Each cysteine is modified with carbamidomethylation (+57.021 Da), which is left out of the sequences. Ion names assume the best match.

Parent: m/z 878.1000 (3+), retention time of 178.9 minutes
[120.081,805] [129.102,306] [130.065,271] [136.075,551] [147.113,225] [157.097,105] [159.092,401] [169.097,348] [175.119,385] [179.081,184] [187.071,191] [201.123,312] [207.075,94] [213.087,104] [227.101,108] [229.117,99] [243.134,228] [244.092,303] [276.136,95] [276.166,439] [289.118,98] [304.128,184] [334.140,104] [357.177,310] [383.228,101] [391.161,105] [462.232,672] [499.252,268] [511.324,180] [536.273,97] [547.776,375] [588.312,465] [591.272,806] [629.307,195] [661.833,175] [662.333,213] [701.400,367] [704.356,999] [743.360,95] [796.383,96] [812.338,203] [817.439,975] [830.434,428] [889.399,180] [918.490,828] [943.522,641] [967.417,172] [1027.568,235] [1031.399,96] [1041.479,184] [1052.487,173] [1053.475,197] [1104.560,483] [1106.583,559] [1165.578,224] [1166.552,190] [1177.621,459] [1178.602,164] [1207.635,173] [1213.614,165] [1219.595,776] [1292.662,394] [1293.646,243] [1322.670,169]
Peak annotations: 175.119 y1 +R, 276.166 y2 +T, 462.232 y4 +GE, 591.272 y5 +E, 704.356 y6 +L, 817.439 y7 +L, 918.490 y8 +T, 1104.560 y9 +W, 1219.595 y10 +D, 1213.614 y21^2, 207.075 b1 +(carb)-Y, 304.128 b2 +P, 179.081 a1, 276.136 a2, 169.097 int(PA), 187.071 int(EG), 201.123 int(DI-CO), 227.101 int(PE), 229.117 int(DI), 243.134 int(LE), 244.092 int(EN), 357.177 int(QDI), 383.228 int(PALT), 511.324 int(PALTK), 136.075 imm. Y, 159.092 imm. W
Peptide: (carb)-YPALTKPENQDIDWTLLEGETR (prob. 99%)
Share of listed intensity explained: 52%
Bonds covered: 11 of 21
Source protein: Plastin-3 (PLS3, P13797)
Taxon: Homo sapiens
Residues whose order the peaks leave open: A3-I12, G19-E20

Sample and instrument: The sample derives from Homo sapiens. Digestion: trypsin. Ions fragmented via HCD.